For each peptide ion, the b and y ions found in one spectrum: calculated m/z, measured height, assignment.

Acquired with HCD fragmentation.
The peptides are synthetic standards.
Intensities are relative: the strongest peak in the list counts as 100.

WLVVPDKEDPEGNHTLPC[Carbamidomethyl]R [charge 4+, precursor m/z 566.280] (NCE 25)
175.119 3 y1
300.171 34 b2
394.189 3 y10^3
399.239 9 b3
432.202 10 y3
477.732 4 y8^2
498.307 2 b4
518.244 3 y13^3
541.779 2 b9^2
545.286 8 y4
588.937 100 y15^3
590.780 32 y10^2
621.960 37 y16^3
646.334 5 y5
648.294 4 y11^2
654.983 84 y17^3
683.338 2 b12^2
692.677 37 y18^3
712.815 4 y12^2
776.862 4 y13^2
783.393 9 y6
859.413 2 b15^2
882.902 28 y15^2
1180.553 2 y10

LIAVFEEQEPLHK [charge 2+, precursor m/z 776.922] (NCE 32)
147.113 8 y1
227.175 86 b2
284.172 22 y2
298.213 100 b3
397.281 11 b4
494.309 73 y4
505.251 3 y8^2
578.785 15 y9^2
623.351 11 y5
628.320 6 y10^2
663.838 8 y11^2
720.380 2 y12^2
751.410 13 y6
880.452 29 y7
1009.495 41 y8
1059.536 1 b9
1156.563 84 y9
1255.632 24 y10
1326.669 42 y11

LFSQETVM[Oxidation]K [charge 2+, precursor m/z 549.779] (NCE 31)
147.113 5 y1
261.160 32 b2
294.148 21 y2
348.192 3 b3
376.186 2 y6^2
393.217 8 y3
419.702 4 y7^2
493.237 4 y8^2
494.264 17 y4
605.293 5 b5
623.307 23 y5
751.365 11 y6
838.398 100 y7
985.466 17 y8

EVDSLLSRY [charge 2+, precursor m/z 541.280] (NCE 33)
182.081 7 y1
229.118 9 b2
338.182 7 y2
344.145 2 b3
425.214 58 y3
431.177 3 b4
538.298 100 y4
651.382 35 y5
738.414 44 y6
853.441 94 y7
900.479 2 b8
952.510 3 y8

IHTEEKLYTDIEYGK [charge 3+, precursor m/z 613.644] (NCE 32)
147.113 13 y1
204.134 28 y2
251.150 100 b2
352.198 12 b3
367.198 57 y3
369.693 9 b6^2
426.235 5 b7^2
496.240 24 y4
507.766 3 b8^2
609.324 28 y5
610.283 11 b5
615.324 8 y10^2
615.804 13 b10^2
672.346 2 b11^2
679.846 13 y11^2
724.351 31 y6
738.378 17 b6
744.367 6 y12^2
794.891 77 y13^2
825.399 71 y7
851.462 3 b7
863.420 16 y14^2
988.462 69 y8
1101.546 32 y9
1229.641 8 y10
1358.684 3 y11

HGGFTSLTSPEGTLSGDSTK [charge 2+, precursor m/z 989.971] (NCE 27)
147.113 14 y1
195.088 63 b2
248.160 12 y2
252.109 13 b3
335.193 53 y3
399.178 34 b4
450.219 8 y4
500.225 27 b5
507.241 28 y5
587.257 18 b6
594.273 40 y6
700.341 34 b7
707.357 15 y7
801.389 37 b8
865.426 33 y9
888.421 47 b9
921.442 9 y19^2
994.469 7 y10
1091.521 100 y11
1114.516 16 b11
1171.538 5 b12
1178.554 68 y12
1272.585 9 b13
1279.601 62 y13
1385.670 11 b14
1392.685 21 y14
1479.717 28 y15
1580.765 28 y16
1644.750 18 b17
1784.855 27 y18
1841.876 11 y19

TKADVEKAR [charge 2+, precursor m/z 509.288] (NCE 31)
175.119 13 y1
230.150 27 b2
301.187 6 b3
394.717 8 y7^2
416.214 7 b4
458.764 21 y8^2
503.294 14 y4
602.362 17 y5
717.389 23 y6
788.426 100 y7
843.457 4 b8

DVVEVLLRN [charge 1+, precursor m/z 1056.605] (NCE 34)
133.061 1 y1
215.103 18 b2
289.162 9 y2
314.171 33 b3
402.246 8 y3
443.214 100 b4
515.330 7 y4
542.282 75 b5
614.398 41 y5
655.366 29 b6
743.441 3 y6
768.450 6 b7
842.509 3 y7
924.551 56 b8
941.578 65 y8

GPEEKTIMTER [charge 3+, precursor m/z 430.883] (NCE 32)
155.081 21 b2
175.119 38 y1
268.628 1 y4^2
284.124 5 b3
304.162 10 y2
325.171 1 y5^2
405.209 69 y3
413.167 6 b4
439.742 9 y7^2
504.263 3 y8^2
536.250 100 y4
541.262 6 b5
568.784 4 y9^2
642.309 13 b6
649.334 36 y5
750.381 35 y6
755.393 4 b7
878.476 6 y7
1007.519 1 y8